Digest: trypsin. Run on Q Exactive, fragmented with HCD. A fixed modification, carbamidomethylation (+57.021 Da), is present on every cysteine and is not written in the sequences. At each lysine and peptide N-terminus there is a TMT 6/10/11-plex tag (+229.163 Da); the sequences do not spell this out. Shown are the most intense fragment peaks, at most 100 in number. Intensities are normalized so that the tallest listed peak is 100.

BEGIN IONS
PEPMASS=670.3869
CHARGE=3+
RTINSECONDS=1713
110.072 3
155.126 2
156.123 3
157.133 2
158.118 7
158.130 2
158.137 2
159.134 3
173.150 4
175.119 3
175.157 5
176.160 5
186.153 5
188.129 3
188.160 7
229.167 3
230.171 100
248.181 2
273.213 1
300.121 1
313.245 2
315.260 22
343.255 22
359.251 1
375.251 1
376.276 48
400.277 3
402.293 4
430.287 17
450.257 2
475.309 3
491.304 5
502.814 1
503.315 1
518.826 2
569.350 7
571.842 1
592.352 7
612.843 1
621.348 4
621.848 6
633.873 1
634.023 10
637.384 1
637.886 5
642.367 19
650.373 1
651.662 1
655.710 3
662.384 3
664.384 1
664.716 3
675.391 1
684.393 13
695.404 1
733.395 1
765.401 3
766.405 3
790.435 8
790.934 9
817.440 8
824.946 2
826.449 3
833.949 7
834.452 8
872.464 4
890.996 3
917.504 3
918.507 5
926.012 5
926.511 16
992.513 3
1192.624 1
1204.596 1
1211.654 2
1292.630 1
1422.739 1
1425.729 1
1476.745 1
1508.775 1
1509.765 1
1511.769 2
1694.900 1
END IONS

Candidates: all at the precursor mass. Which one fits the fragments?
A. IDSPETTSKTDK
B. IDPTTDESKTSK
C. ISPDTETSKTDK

Option C. Matching b and y ions: 12 for A, 6 for B and 15 for C.

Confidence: 99%
Peak annotations: 230.171 = intact tag | 376.276 = y1 | 343.255 = b1 | 315.260 = a1 | 642.367 = b4 | 430.287 = b2 | 684.393 = y8(2+) | 790.934 = y10(2+)+i | 817.440 = b11(2+) | 790.435 = y10(2+) | 834.452 = y11(2+)+i | 569.350 = y6(2+) | 592.352 = y3 | 833.949 = y11(2+) | 491.304 = y2 | 872.464 = b6 | 402.293 = a2 | 664.716 = prec-NH3(3+) | 475.309 = y4(2+) | 518.826 = y5(2+) | 824.946 = y11-H2O(2+) | 359.251 = y1-NH3 | 664.384 = prec-H2O(3+) | 300.121 = int. SPD | 675.391 = y8-H2O(2+) | 633.873 = y7(2+) | 733.395 = y9-NH3(2+)